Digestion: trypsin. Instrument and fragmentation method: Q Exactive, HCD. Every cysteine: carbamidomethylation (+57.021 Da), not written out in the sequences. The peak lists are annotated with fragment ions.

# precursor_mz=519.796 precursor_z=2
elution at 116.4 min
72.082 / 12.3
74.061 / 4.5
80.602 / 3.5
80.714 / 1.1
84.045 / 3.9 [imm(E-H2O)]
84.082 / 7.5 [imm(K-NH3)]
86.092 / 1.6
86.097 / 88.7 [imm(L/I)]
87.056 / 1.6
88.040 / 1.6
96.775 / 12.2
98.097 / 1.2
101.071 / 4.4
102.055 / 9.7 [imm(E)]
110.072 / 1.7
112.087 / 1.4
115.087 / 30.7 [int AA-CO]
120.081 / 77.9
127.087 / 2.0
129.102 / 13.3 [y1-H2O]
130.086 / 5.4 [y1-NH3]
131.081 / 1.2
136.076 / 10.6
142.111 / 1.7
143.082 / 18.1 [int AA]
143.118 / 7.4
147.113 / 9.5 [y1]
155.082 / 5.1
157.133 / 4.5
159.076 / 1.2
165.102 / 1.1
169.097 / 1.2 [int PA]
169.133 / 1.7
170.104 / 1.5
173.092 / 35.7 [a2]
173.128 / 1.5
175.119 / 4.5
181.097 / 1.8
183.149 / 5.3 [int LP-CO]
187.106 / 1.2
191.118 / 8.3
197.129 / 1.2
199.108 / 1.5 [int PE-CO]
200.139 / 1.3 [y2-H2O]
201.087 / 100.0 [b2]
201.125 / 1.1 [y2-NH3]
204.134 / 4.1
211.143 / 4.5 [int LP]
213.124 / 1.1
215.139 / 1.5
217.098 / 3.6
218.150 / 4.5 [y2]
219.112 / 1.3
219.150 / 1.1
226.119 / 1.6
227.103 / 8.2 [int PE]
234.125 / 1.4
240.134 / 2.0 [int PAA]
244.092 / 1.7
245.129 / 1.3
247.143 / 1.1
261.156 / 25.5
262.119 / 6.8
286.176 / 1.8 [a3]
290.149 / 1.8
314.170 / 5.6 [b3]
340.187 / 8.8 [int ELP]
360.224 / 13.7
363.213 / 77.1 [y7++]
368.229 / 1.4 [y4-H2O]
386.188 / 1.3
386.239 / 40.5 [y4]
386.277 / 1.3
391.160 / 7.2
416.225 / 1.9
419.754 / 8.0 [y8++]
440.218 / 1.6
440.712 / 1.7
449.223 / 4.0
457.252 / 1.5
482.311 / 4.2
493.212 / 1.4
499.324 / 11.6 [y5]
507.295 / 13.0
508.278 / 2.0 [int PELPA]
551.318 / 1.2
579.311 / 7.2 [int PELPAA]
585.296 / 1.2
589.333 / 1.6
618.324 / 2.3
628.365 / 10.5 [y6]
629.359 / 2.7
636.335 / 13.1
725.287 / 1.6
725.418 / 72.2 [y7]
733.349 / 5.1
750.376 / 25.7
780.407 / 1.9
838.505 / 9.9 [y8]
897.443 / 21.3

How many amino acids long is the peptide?
The peptide is 10 residues long.

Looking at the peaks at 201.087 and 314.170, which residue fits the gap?
A difference of 113.083 is observed; it matches leucine or isoleucine (L/I), residue mass 113.084.

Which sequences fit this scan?
AELPELPAAK
ID confidence: 99%